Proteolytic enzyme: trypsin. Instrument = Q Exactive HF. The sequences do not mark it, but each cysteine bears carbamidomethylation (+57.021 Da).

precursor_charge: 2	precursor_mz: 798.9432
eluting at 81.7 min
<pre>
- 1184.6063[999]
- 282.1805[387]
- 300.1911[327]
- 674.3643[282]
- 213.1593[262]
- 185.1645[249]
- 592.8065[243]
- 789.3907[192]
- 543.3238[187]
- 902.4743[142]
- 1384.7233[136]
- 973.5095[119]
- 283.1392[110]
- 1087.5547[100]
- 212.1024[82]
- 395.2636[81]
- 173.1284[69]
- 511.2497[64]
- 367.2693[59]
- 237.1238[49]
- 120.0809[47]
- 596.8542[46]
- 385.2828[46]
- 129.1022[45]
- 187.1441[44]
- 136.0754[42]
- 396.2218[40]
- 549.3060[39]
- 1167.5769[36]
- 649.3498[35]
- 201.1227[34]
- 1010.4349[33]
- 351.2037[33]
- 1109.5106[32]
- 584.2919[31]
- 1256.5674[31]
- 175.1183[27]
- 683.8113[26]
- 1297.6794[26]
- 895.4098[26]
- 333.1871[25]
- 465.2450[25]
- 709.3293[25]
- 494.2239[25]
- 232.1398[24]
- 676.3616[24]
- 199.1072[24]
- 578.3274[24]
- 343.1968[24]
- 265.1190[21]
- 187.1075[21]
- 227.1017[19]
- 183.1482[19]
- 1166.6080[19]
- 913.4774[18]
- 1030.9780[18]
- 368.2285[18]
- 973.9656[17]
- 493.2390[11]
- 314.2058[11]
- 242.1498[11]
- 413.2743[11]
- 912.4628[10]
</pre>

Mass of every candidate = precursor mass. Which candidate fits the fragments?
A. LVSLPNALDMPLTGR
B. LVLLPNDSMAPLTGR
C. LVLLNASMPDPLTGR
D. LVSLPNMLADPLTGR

Answer: A

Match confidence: very high, 99%
Annotated peaks:
y1 175.12
y2 232.14
y3 333.19
y5 543.32
y6 674.36
y7 789.39
y8 902.47
y9 973.51
y10 1087.55
y11 1184.61
y11(2+) 592.81
y12 1297.68
y12(2+) 649.35
y13 1384.72
b2 213.16
b3 300.19
b4 413.27
y11-17 1167.58
y11-17(2+) 584.29
b3-18 282.18
b4-18 395.26
a2 185.16
a4 385.28
internal-SL-28 173.13
internal-VS 187.11
internal-SL 201.12
internal-PN 212.10
internal-PNA 283.14
internal-LPNA 396.22
internal-PNALD 511.25
Probable second peptide in the scan: TIQFVDWCPTGFK [z=2] - b3 343.20, y3 351.20, y5 549.31, y6 709.33, y7 895.41, y8 1010.43, y9 1109.51, y10 1256.57